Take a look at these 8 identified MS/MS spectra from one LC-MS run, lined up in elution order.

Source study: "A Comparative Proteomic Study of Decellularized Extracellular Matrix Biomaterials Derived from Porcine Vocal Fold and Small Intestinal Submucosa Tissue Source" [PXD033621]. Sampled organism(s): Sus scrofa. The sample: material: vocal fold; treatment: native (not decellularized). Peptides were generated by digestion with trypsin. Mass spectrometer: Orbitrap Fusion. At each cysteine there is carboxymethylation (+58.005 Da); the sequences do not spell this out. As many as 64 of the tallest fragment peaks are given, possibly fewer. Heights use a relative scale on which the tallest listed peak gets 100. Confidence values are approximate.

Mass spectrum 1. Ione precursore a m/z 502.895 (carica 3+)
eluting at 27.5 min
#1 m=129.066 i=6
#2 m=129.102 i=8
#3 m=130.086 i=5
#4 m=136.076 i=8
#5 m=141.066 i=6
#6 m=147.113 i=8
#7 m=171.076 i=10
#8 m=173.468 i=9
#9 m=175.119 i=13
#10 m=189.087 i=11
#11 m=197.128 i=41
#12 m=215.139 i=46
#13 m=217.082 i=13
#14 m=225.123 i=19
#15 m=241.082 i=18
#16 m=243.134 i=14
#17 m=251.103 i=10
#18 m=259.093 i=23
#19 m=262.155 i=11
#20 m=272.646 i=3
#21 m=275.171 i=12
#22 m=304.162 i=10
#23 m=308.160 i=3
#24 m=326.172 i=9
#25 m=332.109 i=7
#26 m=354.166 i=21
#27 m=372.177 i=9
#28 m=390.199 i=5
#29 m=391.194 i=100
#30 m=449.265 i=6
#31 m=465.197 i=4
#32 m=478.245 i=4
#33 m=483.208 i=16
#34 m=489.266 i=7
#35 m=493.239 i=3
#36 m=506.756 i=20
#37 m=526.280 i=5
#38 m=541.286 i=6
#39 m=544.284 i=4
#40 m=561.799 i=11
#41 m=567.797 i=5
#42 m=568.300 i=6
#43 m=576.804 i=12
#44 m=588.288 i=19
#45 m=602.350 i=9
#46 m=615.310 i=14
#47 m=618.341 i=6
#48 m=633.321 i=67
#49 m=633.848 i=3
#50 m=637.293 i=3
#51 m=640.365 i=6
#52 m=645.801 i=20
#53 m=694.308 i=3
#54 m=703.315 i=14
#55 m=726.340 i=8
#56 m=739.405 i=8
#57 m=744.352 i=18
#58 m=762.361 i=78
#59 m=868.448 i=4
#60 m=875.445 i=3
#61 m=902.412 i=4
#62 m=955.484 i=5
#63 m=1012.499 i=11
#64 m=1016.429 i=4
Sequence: TDDYGSEHLVDGAK
Estimated confidence: almost certain, 99%
Runners-up: none
Matched intensity: 23%
Cleavages seen: 12 of 13
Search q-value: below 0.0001
Marked peaks: 129.102 (y1-H2O), 130.086 (y1-NH3), 136.076 (imm Y), 147.113 (y1), 189.087 (a2), 217.082 (b2), 275.171 (y3), 332.109 (b3), 390.199 (y4), 478.245 (y9++), 489.266 (y5), 506.756 (y10++), 588.288 (y11++), 602.350 (y6), 637.293 (y12-NH3++), 645.801 (y12++), 694.308 (y13-H2O++), 703.315 (y13++), 739.405 (y7), 868.448 (y8), 955.484 (y9), 1012.499 (y10)
Probable second peptide in the scan: ELEEISER [z=2] - 175.119 (y1), 243.134 (b2), 304.162 (y2), 372.177 (b3), 391.194 (y3), 633.321 (y5), 762.361 (y6), 875.445 (y7)

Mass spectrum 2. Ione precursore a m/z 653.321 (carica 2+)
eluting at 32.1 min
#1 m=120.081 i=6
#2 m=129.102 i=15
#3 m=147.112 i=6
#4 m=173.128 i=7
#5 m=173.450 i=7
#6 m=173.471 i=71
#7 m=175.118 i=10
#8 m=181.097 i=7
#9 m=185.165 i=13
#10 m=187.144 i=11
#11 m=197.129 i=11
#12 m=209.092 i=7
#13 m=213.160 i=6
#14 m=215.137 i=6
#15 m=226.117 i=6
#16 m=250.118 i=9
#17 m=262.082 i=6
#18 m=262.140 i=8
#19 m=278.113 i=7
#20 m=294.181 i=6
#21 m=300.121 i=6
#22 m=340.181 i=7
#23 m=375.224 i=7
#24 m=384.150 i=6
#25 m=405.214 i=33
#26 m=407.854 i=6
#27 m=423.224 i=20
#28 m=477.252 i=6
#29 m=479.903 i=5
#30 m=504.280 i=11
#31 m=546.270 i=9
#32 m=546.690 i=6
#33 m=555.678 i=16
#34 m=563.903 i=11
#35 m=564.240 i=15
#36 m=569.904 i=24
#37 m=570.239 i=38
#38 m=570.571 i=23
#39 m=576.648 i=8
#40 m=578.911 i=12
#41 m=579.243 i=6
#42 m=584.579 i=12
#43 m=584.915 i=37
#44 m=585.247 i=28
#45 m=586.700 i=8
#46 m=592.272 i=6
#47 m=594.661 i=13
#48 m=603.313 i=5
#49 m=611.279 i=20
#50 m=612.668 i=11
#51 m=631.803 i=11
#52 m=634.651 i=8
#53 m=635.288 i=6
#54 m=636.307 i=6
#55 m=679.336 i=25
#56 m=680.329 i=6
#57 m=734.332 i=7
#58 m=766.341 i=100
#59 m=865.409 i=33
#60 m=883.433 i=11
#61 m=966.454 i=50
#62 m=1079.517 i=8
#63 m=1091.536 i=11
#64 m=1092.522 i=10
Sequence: EPITVSSDQMAK
Estimated confidence: almost certain, 99%
Runners-up: none
Matched intensity: 27%
Cleavages seen: 6 of 11
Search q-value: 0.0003
Marked peaks: 129.102 (y1-H2O), 147.112 (y1), 209.092 (b2-H2O), 340.181 (b3), 423.224 (b4-H2O), 477.252 (y4), 592.272 (y5), 766.341 (y7), 865.409 (y8), 966.454 (y9)

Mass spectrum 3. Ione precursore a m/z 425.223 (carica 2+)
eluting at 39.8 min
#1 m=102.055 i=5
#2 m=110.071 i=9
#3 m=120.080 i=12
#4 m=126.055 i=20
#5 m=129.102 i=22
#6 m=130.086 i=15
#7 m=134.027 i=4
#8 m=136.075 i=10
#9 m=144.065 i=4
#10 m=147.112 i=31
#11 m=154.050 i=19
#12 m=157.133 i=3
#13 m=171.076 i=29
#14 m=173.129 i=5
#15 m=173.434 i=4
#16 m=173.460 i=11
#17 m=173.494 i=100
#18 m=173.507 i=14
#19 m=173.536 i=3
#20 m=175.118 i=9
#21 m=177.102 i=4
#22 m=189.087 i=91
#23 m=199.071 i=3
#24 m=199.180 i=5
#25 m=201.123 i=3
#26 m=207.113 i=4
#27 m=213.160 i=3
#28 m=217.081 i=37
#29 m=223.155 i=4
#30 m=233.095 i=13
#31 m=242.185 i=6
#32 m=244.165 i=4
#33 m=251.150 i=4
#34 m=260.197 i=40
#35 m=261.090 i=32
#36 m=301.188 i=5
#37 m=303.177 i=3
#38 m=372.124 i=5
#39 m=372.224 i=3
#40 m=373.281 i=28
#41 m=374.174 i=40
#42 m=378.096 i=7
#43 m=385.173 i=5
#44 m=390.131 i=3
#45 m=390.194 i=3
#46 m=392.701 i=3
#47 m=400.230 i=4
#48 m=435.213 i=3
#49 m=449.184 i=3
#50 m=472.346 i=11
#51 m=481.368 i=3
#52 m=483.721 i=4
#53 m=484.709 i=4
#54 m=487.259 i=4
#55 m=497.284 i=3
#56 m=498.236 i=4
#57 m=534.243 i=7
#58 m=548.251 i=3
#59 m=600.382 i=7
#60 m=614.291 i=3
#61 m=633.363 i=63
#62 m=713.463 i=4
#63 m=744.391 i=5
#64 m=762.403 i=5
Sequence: SECVLLK
Estimated confidence: almost certain, 99%
Runners-up: none
Matched intensity: 57%
Cleavages seen: 6 of 6
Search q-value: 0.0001
Marked peaks: 102.055 (imm E), 129.102 (y1-H2O), 130.086 (y1-NH3), 147.112 (y1), 189.087 (a2), 199.071 (b2-H2O), 213.160 (int(VL)), 217.081 (b2), 233.095 (int(CV-CO)), 242.185 (y2-H2O), 260.197 (y2), 261.090 (int(CV)), 372.124 (int(ECV-H2O)), 373.281 (y3), 374.174 (int(CVL)), 378.096 (b3), 390.131 (int(ECV)), 472.346 (y4), 487.259 (int(CVLL)), 633.363 (y5), 744.391 (y6-H2O), 762.403 (y6)

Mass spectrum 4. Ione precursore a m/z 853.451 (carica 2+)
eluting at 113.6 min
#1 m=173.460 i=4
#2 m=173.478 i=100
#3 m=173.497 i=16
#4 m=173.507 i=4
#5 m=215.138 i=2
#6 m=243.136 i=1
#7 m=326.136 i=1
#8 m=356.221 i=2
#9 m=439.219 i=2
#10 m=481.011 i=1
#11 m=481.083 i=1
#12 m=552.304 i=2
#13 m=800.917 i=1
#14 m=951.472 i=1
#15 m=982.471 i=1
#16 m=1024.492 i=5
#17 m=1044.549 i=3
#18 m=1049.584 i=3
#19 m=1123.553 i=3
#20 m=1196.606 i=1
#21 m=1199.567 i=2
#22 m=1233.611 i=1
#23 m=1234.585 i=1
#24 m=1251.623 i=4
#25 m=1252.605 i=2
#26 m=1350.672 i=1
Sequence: ELLVQVCQFSNVLR
Estimated confidence: highly likely, 90%
Runners-up: none
Matched intensity: 12%
Cleavages seen: 5 of 13
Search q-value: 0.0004
Marked peaks: 215.138 (a2), 243.136 (b2), 356.221 (b3), 1024.492 (y8), 1123.553 (y9), 1233.611 (y10-H2O), 1234.585 (y10-NH3), 1251.623 (y10), 1350.672 (y11)

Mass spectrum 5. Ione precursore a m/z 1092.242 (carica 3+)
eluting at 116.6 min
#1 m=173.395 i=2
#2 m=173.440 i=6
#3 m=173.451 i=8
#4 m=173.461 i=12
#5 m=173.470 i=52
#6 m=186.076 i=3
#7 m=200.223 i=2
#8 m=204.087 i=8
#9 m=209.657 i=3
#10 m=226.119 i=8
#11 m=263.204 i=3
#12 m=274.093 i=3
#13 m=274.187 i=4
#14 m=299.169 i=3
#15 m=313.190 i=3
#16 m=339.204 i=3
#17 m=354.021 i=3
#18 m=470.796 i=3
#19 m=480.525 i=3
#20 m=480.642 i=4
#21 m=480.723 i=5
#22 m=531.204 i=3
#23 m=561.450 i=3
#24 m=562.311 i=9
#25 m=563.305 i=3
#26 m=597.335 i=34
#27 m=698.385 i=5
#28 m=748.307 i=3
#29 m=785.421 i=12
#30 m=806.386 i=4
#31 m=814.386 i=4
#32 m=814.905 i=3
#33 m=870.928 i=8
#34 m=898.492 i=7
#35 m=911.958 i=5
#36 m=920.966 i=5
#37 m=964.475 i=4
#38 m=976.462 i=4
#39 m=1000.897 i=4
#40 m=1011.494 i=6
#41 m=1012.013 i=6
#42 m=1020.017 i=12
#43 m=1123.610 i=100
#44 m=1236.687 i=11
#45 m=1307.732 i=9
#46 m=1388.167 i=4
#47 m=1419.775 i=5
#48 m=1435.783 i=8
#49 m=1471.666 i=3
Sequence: CTATNAAGTTQSHVLLLVQALPQISTPPEVR
Estimated confidence: highly likely, 90%
Runners-up: none
Matched intensity: 60%
Cleavages seen: 12 of 30
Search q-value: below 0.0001
Marked peaks: 226.119 (int(PQ)), 274.187 (y2), 299.169 (y5++), 313.190 (int(QAL)), 339.204 (int(LPQ)), 562.311 (y10++), 597.335 (y5), 698.385 (y6), 748.307 (b8), 785.421 (y7), 814.386 (b16++), 870.928 (b17++), 898.492 (y8), 911.958 (b18-NH3++), 1011.494 (b20-NH3++), 1020.017 (b20++), 1123.610 (y10), 1236.687 (y11), 1307.732 (y12), 1435.783 (y13)

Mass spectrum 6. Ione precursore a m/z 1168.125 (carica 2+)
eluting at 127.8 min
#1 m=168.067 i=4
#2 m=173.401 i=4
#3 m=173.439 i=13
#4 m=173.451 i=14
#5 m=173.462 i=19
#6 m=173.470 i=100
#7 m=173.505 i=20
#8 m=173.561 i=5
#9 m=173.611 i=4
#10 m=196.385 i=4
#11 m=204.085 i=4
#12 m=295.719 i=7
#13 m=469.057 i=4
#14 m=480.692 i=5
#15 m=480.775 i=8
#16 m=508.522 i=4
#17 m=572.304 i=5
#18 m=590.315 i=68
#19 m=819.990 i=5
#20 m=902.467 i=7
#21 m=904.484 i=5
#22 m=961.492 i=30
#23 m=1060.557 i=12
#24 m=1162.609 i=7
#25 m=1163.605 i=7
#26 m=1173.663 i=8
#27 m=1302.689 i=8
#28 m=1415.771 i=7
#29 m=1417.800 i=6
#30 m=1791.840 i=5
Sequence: ILTSVDQYLELVGNSLPGTTSK
Estimated confidence: highly likely, 90%
Runners-up: none
Matched intensity: 41%
Cleavages seen: 7 of 21
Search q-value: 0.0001
Marked peaks: 572.304 (y6-H2O), 590.315 (y6), 902.467 (b8-H2O), 904.484 (y9), 961.492 (y10), 1060.557 (y11), 1162.609 (b10), 1163.605 (b10 13C), 1173.663 (y12), 1302.689 (y13), 1415.771 (y14)

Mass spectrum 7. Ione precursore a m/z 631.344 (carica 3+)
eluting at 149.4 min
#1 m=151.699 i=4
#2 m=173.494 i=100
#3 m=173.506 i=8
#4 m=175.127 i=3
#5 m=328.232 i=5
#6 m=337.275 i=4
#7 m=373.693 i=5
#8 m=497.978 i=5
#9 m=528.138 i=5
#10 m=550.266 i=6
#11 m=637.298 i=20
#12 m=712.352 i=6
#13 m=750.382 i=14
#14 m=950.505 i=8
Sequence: LSNQVSTIVSLLSTLCR
Estimated confidence: highly likely, 90%
Runners-up: none
Matched intensity: 28%
Cleavages seen: 4 of 16
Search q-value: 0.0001
Marked peaks: 550.266 (y4), 637.298 (y5), 712.352 (b7-H2O), 750.382 (y6), 950.505 (y8)

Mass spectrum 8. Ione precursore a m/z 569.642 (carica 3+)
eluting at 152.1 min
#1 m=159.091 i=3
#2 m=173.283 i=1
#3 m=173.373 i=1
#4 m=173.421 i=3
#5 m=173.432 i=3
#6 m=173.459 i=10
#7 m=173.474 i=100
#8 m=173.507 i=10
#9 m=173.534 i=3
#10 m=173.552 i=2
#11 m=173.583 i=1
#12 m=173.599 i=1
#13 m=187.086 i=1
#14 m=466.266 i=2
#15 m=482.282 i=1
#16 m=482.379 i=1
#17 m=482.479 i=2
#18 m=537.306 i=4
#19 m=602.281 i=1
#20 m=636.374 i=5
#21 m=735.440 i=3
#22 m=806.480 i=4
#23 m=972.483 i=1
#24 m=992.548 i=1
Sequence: ASTNEVLWAVVAAFTK
Estimated confidence: highly likely, 90%
Runners-up: none
Matched intensity: 14%
Cleavages seen: 6 of 15
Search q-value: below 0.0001
Marked peaks: 159.091 (imm W), 466.266 (y4), 537.306 (y5), 602.281 (b6), 636.374 (y6), 735.440 (y7), 806.480 (y8), 972.483 (b9)